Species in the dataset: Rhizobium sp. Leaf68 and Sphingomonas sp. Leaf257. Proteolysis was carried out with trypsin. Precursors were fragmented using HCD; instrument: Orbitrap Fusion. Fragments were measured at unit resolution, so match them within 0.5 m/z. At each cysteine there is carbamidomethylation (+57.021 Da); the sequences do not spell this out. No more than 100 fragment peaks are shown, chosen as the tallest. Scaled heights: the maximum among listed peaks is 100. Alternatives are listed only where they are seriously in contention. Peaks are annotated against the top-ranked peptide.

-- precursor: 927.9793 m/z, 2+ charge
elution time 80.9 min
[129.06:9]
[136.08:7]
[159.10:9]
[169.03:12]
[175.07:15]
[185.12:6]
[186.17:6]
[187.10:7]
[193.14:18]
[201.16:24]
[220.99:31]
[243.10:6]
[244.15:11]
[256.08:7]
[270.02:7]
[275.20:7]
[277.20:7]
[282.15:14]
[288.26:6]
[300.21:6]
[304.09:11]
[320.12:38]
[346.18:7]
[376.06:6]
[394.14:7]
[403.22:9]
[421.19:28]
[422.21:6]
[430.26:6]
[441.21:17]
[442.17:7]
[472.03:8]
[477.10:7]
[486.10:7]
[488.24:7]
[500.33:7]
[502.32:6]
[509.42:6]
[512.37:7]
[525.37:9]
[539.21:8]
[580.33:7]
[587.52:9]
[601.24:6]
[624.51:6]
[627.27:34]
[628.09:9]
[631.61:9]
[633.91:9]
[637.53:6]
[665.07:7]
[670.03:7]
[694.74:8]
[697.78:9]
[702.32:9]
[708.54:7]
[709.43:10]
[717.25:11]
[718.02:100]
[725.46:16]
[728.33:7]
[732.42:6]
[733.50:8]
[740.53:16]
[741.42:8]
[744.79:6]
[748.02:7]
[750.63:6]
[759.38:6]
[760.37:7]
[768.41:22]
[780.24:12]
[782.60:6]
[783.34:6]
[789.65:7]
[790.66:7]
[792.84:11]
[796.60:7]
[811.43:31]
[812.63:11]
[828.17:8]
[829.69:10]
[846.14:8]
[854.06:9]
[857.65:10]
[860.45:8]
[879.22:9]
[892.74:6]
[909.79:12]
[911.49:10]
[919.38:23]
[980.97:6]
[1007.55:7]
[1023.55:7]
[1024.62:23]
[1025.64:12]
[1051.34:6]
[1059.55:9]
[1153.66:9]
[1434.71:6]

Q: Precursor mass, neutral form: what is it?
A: 1853.944 Da; that is (m/z − 1.00728) times 2.

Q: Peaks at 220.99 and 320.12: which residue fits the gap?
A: It works out to 99.13, which fits valine (V) (residue mass 99.07).

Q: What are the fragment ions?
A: 175.07 y1 | 304.09 y2 | 441.21 y3 | 627.27 y4 | 740.53 y5 | 811.43 y6 | 1024.62 y8 | 1153.66 y9 | 633.91 y10++ | 1434.71 y12 | 718.02 y12++ | 768.41 y13++ | 220.99 b2 | 320.12 b3 | 421.19 b4 | 702.32 b7 | 1007.55 y8-NH3 | 403.22 b4-H2O | 500.33 b5-H2O | 193.14 a2 | 136.08 immonium Y | 159.10 immonium W | 422.21 b4 M+1 | 442.17 y3 M+1 | 628.09 y4 M+1 | 741.42 y5 M+1 | 1025.64 y8 M+1

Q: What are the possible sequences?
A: GYVTPALENVALWHER (confidence 99%)

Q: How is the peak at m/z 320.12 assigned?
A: Ion b3 is the peak at m/z 320.12: the first 3 residues (GYV), charge 1+.